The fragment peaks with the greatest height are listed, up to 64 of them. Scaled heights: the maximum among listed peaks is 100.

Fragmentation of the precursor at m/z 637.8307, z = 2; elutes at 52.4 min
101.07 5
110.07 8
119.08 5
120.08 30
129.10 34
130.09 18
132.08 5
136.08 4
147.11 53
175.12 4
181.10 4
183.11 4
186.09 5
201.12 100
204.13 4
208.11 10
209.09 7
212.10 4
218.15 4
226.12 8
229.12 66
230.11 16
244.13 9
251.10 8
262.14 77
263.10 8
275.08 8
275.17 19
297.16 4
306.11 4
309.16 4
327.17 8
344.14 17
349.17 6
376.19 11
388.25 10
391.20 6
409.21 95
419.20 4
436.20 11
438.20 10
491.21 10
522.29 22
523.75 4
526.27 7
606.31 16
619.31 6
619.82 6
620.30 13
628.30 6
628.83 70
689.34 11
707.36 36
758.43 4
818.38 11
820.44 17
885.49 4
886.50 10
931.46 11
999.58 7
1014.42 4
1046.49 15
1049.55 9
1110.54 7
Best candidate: QPTQITGLSSDK [confident, 99%]
Elemental formula: C53H91N15O21
Calculated monoisotopic mass: 1273.6514 Da
Precursor mass error: -3.6 ppm
Matched intensity: 43%
Bond coverage: 9 of 11
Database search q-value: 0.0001
Precursor neutral mass: 1273.647 Da
Order taken from the database: Q1-P2, G7-L8
Ions assigned: 101.07 a1; 129.10 y1-H2O; 130.09 y1-NH3; 147.11 y1; 208.11 b2-H2O; 209.09 b2-NH3; 226.12 b2; 244.13 y2-H2O; 262.14 y2; 309.16 b3-H2O; 327.17 b3; 349.17 y3; 436.20 y4; 438.20 b4-NH3; 606.31 y6; 628.83 precursor-H2O 2+; 689.34 y7-H2O; 707.36 y7; 820.44 y8; 931.46 y9-NH3; 1049.55 y10; 1110.54 b11-H2O

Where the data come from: Protease for the digest: trypsin. Fragmentation mode: HCD.